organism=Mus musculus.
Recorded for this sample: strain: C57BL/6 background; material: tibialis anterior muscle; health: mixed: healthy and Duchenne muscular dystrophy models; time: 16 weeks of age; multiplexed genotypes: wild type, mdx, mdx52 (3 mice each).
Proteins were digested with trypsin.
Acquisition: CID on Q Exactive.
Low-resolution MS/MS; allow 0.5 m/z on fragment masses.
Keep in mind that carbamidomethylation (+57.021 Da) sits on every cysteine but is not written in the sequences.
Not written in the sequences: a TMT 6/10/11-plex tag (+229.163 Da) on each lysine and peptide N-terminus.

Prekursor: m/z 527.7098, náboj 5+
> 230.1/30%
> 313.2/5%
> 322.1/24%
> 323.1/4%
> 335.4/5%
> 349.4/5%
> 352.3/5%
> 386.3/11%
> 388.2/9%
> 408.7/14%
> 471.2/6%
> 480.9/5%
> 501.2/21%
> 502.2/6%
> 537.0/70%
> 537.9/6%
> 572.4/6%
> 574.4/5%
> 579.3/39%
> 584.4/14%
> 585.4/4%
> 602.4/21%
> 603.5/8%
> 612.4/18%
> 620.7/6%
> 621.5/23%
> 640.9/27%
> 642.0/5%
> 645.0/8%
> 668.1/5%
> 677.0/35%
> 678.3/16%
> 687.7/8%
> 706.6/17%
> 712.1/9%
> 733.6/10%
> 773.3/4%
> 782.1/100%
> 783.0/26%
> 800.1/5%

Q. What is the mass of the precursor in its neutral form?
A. The value is 2633.513 Da, the product of (m/z − 1.00728) and 5.

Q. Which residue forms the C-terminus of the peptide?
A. That is arginine (R).

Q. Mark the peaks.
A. 322.1 y2, 352.3 y5++, 612.4 y7++, 677.0 y8++, 782.1 y10++, 640.9 y11+++, 712.1 y13+++, 388.2 b2, 501.2 b3, 602.4 b4, 537.0 b6++, 706.6 b9++, 584.4 b4-H2O, 733.6 y9++ or b13+++, 502.2 b3 iso1, 603.5 b4 iso1

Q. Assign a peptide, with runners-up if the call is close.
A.
- TGITLKPLEYKEHDFR | very strong